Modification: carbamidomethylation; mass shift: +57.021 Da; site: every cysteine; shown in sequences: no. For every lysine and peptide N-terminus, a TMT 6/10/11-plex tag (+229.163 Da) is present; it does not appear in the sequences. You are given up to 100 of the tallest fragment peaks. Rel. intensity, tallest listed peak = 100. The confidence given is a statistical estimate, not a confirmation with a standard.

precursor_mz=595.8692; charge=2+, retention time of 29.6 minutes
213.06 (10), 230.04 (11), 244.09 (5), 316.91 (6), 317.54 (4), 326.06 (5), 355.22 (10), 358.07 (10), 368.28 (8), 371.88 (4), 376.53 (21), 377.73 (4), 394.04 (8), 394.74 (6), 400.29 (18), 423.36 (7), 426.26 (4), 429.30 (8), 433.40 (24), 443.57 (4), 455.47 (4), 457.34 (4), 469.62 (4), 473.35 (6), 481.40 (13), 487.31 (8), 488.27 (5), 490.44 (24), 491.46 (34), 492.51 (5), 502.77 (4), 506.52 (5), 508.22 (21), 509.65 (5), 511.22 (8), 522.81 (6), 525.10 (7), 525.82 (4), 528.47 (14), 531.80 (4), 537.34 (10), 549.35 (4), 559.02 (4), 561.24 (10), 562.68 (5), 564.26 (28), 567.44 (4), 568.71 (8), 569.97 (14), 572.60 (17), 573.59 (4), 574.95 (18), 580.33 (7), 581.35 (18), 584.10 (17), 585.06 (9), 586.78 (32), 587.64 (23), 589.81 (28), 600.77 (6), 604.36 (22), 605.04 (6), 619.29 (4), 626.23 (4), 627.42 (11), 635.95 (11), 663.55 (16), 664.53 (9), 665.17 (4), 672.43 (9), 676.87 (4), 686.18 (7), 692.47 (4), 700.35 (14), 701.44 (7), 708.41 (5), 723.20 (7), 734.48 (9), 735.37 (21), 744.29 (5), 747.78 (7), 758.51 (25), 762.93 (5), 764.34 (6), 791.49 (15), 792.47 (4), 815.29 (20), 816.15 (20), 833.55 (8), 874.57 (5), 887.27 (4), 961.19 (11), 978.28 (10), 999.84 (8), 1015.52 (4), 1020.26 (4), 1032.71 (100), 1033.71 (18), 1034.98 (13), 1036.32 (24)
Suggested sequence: VAGFPGGK
Estimated confidence: 98%
Alternative assignments: none
Calculated monoisotopic mass: 1189.7225 Da
Explained intensity: 19%
Bond coverage: 6 of 7
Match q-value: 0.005
Taxon: Mus musculus
Observed mass: 1189.724 Da
Fragment assignments: y1 (376.53) | y1 M+1 (377.73) | b2 (400.29) | a3 (429.30) | y2 (433.40) | b3 (457.34) | y3-17 (473.35) | y3 (490.44) | parent-18^2+ (586.78) | b4 (604.36) | y5 (734.48) | b6 (758.51) | y6 (791.49) | y6 M+1 (792.47)

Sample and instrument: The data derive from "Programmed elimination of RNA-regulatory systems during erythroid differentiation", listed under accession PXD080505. Species listed for the study: Homo sapiens and Mus musculus. The study asks how the CTLH (GID) ubiquitin ligase complex, directed by YPEL5, eliminates RNA-regulatory proteins during late erythropoiesis. These runs are the 12 basic reversed-phase fractions of one TMT-multiplexed proteomics experiment on sorted blood reticulocytes, apparently comparing mice deficient in UBE2H or MAEA (CTLH pathway components) with controls. Experimental condition: material: sorted blood reticulocytes; method: TMT multiplexed, SPS-MS3 with FAIMS; fraction: BPRP fraction 12. Proteolytic enzyme: trypsin. Which fragmentation method? CID. The fragment scans are low resolution (about ±0.5 m/z).